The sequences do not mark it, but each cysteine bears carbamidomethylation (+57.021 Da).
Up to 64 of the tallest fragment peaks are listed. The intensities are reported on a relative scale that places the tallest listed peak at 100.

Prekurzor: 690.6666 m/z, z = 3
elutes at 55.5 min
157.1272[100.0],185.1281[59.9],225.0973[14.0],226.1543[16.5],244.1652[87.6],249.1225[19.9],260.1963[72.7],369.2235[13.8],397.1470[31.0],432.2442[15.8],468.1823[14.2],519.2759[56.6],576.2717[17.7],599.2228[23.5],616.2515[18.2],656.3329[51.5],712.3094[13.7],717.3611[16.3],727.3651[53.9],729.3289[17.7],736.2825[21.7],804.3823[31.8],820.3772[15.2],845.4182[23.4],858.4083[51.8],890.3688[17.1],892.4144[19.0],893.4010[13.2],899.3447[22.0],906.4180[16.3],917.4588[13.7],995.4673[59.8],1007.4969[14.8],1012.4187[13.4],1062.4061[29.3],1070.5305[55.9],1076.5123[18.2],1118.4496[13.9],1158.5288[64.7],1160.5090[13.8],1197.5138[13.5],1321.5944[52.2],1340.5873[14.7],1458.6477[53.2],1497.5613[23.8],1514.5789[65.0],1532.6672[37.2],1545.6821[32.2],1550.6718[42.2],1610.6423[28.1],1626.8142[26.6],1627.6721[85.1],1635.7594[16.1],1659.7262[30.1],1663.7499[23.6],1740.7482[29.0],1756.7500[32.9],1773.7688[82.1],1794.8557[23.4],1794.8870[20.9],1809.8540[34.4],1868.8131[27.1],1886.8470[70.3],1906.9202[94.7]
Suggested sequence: YPGLCTNEKDEYKDIPK
Match confidence: fairly high
Other possibilities: n/a
Mods: only the fixed ones | Formula: C91H140N22O31S | Monoisotopic mass: 2068.9776 Da | Precursor mass error: +0.2 ppm | Cleavages seen: 5 of 16 | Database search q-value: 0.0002 | Neutral mass: 2068.978 Da | Order not shown by the fragments: G3-L4, C5-K9, D10-I15, P16-K17
Identified fragments:
  226.1543 y2-H2O
  244.1652 y2
  820.3772 y13^2
  1007.4969 y8
  1160.5090 b10-H2O
  1809.8540 y15
  1906.9202 y16
Probably co-isolated: ALLNNSHYYHMAHSGDLK, charge 3, m/z 691.00; its peaks: b2 185.1281, y2 260.1963, y4 432.2442, y5 519.2759, y6 656.3329, y7 727.3651, y8 858.4083, y9 995.4673, b9 1076.5123, y10 1158.5288, y11 1321.5944, y12 1458.6477, y13 1545.6821, y14 1659.7262, y15 1773.7688, y16 1886.8470

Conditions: Experimental condition: organism: Cuerna striata; material: spermatostyles (pooled from several males); extract: SDS-PAGE gel slice, in-gel tryptic digest; fraction: gel slice 3. The peptides result from digestion with trypsin. These spectra were measured on Orbitrap Fusion Lumos.